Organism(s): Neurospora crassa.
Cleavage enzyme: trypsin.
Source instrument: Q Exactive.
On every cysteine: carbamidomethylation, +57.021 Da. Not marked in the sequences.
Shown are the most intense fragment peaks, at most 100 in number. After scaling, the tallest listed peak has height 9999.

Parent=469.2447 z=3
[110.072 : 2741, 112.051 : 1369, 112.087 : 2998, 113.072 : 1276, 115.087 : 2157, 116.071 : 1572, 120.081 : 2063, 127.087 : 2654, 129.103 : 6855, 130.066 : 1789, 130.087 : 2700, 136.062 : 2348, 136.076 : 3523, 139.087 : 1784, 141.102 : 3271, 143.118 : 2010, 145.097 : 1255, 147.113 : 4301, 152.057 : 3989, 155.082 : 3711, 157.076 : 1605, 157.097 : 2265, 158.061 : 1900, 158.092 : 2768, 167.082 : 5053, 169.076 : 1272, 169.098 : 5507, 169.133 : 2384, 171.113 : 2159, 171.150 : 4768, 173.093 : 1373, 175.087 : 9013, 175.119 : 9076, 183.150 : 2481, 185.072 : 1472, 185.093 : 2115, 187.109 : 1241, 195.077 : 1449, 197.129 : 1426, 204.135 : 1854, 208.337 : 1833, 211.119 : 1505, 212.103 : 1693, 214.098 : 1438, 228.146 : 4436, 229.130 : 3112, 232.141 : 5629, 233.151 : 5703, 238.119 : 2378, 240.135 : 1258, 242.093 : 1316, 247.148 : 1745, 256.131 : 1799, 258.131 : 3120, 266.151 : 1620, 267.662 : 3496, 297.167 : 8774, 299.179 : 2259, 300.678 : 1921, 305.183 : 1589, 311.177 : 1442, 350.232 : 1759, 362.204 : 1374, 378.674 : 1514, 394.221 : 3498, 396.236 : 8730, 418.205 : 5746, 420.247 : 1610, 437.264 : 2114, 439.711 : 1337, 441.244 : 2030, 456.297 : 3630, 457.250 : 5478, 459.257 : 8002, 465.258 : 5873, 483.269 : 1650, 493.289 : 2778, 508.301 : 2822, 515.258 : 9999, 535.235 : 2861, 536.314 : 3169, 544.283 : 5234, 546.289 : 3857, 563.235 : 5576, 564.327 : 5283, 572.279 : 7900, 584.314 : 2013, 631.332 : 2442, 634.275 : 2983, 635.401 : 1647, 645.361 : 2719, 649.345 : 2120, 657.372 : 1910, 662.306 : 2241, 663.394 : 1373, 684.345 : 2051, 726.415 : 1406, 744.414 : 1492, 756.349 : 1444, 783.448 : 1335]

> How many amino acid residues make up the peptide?
Its length is 14 residues.

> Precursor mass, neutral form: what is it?
1404.712 Da, i.e. (m/z − 1.00728) × 3.

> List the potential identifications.
1. RVAS[Phospho]PAVVSPGTGK	0.98

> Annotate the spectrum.
mz,ion
112.09,Imm-R-NH3
120.08,b2-NH3²⁺
129.10,y1-H2O
130.09,y1-NH3
147.11,y1
173.09,y4-NH3²⁺
187.11,y2-NH3
204.14,y2
247.15,b5-H3PO4²⁺
305.18,y3
362.20,y4
396.24,b4-H3PO4
441.24,y5-H2O
459.26,y5
493.29,b5-H3PO4
546.29,y6
564.33,b6-H3PO4
645.36,y7
662.31,b6
663.39,b7-H3PO4
726.42,y8-H2O